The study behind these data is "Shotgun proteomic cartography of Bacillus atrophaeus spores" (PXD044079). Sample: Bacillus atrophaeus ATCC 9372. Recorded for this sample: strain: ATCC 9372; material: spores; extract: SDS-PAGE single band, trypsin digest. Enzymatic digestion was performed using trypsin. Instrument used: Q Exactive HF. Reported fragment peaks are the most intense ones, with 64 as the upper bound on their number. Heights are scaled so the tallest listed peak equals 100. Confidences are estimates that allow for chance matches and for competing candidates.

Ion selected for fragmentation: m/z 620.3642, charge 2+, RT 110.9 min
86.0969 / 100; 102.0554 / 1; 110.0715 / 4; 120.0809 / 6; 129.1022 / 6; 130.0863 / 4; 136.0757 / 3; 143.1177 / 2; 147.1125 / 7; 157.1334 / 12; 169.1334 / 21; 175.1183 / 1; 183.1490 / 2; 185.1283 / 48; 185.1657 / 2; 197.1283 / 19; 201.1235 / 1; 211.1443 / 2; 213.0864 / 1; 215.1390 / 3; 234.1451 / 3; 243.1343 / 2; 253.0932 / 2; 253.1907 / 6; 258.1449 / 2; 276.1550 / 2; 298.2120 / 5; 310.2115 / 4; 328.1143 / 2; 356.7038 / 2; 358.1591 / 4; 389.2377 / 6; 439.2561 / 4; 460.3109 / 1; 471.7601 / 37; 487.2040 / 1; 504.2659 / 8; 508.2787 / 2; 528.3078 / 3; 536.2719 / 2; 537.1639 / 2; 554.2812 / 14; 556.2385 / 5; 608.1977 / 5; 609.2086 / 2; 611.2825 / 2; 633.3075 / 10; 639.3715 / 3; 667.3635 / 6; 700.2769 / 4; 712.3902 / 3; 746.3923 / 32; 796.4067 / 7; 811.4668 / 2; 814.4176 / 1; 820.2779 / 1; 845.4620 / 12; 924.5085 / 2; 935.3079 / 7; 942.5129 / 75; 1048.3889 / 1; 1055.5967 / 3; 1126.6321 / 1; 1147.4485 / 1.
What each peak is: y1 +K = 147.1125 | y2 +E = 276.1550 | y3 +L = 389.2377 | y4 +D = 504.2659 | y5 +E = 633.3075 | y6 +I = 746.3923 | y7 +V = 845.4620 | y8 +P = 942.5129 | y8++ = 471.7601 | y9 +I = 1055.5967 | y10 +A = 1126.6321 | b2 +LA = 185.1283 | b3 +I = 298.2120 | y1-H2O = 129.1022 | y1-NH3 = 130.0863 | y2-H2O = 258.1449 | y8-H2O = 924.5085 | a2 = 157.1334 | PV-CO internal = 169.1334 | IP-CO internal = 183.1490 | PV internal = 197.1283 | IP internal = 211.1443 | IE-CO internal = 215.1390 | IE internal = 243.1343 | IPV internal = 310.2115 | IED internal = 358.1591 | PVIE internal = 439.2561 | EDLE internal = 487.2040 | PVIED internal = 554.2812 | PVIEDL internal = 667.3635 | immonium L/I = 86.0969 | immonium E = 102.0554
Likeliest peptide: LAIPVIEDLEK
How sure: near certain
Other candidates: none in contention
PTMs: none
Precursor error: +1.3 ppm
Matched intensity: 83%
Bond coverage: 10 of 10
Source protein: Membrane serine protease Do (BATR1942_18270, A0ABN3ZEK9)
Position in protein: 276-286
Organism: Bacillus atrophaeus
Measured neutral mass: 1238.714 Da